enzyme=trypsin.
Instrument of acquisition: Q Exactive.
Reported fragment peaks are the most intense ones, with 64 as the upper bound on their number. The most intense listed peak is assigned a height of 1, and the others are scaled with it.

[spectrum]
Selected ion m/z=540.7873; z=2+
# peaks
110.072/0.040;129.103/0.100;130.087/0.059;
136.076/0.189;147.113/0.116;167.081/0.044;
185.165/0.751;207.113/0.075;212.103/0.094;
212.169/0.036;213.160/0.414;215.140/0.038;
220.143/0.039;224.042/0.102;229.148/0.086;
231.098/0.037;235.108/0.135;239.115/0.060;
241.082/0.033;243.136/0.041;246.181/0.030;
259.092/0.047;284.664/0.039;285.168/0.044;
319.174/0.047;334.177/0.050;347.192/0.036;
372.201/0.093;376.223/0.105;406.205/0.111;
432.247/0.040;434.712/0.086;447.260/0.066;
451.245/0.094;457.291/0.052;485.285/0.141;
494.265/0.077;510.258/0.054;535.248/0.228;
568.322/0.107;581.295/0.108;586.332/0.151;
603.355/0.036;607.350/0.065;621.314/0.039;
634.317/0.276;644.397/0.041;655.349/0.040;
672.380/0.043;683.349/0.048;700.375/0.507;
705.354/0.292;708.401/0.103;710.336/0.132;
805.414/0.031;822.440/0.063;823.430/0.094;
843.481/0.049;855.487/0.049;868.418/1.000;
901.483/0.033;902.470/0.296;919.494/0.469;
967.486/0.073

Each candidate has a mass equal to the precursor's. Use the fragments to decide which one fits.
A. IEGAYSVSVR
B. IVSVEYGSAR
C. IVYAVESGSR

Best fit: C
b and y ions matched: 2 for A, 4 for B and 11 for C.

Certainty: confident
What each peak is:
868.42 → y8
185.17 → a2
213.16 → b2
705.35 → y7
634.32 → y6
535.25 → y5
136.08 → immonium Y
235.11 → internal YA
406.21 → y4
376.22 → b3
434.71 → y8(2+)
207.11 → internal YA-CO
967.49 → y9
447.26 → b4
334.18 → internal VYA
319.17 → y3